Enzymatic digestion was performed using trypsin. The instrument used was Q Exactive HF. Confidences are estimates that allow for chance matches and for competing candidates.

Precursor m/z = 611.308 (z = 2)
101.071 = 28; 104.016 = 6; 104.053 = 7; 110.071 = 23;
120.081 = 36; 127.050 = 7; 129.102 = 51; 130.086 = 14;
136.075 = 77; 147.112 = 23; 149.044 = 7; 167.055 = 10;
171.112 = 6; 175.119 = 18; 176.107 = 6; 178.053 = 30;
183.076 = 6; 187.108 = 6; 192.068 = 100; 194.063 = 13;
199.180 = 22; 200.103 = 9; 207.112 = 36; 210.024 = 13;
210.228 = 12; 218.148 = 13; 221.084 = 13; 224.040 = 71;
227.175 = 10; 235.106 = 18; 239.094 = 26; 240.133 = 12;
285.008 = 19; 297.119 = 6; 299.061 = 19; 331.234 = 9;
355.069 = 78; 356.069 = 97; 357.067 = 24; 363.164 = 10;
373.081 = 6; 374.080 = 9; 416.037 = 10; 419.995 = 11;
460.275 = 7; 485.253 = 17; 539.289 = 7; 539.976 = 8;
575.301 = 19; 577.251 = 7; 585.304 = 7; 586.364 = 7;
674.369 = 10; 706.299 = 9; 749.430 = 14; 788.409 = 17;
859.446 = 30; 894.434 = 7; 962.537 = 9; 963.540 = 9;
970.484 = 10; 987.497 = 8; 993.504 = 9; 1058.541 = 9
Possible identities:
  YAQANVDELAK [0.99]
Modified residues: none | Bond coverage: 10 of 10 | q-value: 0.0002 | Observed mass: 1220.601 Da
Fragment matches: {"y1 +K": 147.112, "y2 +A": 218.148, "y3 +L": 331.234, "y4 +E": 460.275, "y5 +D": 575.301, "y6 +V": 674.369, "y7 +N": 788.409, "y8 +A": 859.446, "y9 +Q": 987.497, "y10 +A": 1058.541, "b2 +YA": 235.106, "b3 +Q": 363.164, "y1-H2O": 129.102, "y1-NH3": 130.086, "y9-NH3": 970.484, "y9-H2O++": 485.253, "a2": 207.112, "imm(Q)": 101.071, "imm(Y)": 136.075}